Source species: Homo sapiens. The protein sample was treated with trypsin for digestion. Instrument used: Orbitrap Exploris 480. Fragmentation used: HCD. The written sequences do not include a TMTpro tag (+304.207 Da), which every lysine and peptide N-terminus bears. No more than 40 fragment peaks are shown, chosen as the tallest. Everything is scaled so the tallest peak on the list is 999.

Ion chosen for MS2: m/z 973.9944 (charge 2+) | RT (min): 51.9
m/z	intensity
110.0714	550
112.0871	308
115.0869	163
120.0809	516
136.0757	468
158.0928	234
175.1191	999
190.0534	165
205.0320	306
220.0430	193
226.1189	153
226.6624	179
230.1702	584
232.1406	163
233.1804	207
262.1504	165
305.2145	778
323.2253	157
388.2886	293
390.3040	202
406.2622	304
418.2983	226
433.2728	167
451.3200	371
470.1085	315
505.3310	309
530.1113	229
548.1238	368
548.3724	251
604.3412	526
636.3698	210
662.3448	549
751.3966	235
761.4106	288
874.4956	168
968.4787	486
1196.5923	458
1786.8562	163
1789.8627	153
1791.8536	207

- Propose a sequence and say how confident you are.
  TVMDIDTSGTFNVSR
Certainty: 99%

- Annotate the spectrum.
  175.12 → y1
262.15 → y2
968.48 → y9
1196.59 → y11
406.26 → b1
505.33 → b2
636.37 → b3
751.40 → b4
158.09 → y1-17
112.09 → immonium R-17
120.08 → immonium F
305.21 → tag ion

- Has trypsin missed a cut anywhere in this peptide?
  None present.

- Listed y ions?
  y1, y2, y9 and y11.

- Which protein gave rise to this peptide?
  Peroxisomal 2,4-dienoyl-CoA reductase [(3E)-enoyl-CoA-producing] (DECR2, Q9NUI1), residues 132 to 146.